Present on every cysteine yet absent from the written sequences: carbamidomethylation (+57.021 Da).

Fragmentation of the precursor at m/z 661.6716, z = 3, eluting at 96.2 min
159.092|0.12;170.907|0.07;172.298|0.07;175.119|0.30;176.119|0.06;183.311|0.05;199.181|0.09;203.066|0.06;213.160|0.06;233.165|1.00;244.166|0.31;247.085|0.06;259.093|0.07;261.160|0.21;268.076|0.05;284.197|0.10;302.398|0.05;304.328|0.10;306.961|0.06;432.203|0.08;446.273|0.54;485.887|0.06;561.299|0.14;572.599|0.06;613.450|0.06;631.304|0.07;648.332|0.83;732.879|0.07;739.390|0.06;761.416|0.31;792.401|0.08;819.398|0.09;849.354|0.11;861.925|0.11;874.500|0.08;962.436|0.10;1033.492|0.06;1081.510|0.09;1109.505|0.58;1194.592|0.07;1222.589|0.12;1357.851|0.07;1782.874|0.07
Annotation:
- 175.119: y1
- 446.273: y4
- 561.299: y5
- 648.332: y6
- 761.416: y7
- 874.500: y8
- 861.925: y14²⁺
- 261.160: b2
- 1109.505: b8
- 1222.589: b9
- 631.304: y6-NH3
- 233.165: a2
- 1081.510: a8
- 1194.592: a9
- 203.066: internal SD
- 159.092: immonium W
Match: FIFDRDWELLSDGTLR
Confidence: 0.90
Chemical formula: C91H135N23O27 | Calculated mass: 1981.9898 Da | Precursor mass error: +1.6 ppm | Backbone bonds with an ion: 7 of 15 | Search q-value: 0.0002 | Neutral mass: 1981.993 Da

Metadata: The sample was digested using trypsin. MS instrument: Q Exactive.